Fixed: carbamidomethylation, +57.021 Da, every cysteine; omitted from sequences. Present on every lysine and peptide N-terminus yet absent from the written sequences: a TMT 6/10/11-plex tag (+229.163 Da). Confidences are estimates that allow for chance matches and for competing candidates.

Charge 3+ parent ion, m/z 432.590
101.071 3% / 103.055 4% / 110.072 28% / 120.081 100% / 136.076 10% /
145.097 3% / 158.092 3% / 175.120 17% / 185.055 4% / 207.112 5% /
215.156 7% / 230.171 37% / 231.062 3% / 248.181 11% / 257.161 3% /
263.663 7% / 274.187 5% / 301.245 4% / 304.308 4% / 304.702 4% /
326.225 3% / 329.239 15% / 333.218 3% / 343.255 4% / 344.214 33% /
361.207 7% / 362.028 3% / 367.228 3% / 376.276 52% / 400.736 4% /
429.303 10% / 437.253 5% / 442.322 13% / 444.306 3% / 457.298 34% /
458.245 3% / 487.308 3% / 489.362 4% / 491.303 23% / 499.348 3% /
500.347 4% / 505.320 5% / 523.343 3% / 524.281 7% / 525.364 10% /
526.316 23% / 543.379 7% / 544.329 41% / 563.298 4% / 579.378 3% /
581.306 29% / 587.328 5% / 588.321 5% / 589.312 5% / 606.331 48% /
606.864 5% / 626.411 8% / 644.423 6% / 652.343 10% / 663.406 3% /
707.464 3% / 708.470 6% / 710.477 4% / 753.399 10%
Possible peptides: {"VLTTAGSYVR": "99%"}
Modified residues: only the fixed ones
Formula: C55[13C]4H99N14[15N]O17
Protein match: AP-1 complex subunit gamma (Ap1g1, A0A8I5Y697)
Residues: 453-462
Fragment ions: 175.120 (y1); 274.187 (y2); 437.253 (y3); 524.281 (y4); 581.306 (y5); 652.343 (y6); 753.399 (y7); 329.239 (b1); 442.322 (b2); 543.379 (b3); 644.423 (b4); 158.092 (y1-NH3); 257.161 (y2-NH3); 563.298 (y5-H2O); 525.364 (b3-H2O); 626.411 (b4-H2O); 301.245 (a1); 136.076 (imm Y); 230.171 (whole tag)

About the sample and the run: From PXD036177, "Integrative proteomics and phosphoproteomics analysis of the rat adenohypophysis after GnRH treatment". The sample was taken from Rattus norvegicus. The sample: material: adenohypophysis; multiplexed conditions: negative control and GnRH (gonadorelin) treated. Digestion protease: trypsin. For these measurements the instrument was Q Exactive HF and fragmentation was done by HCD.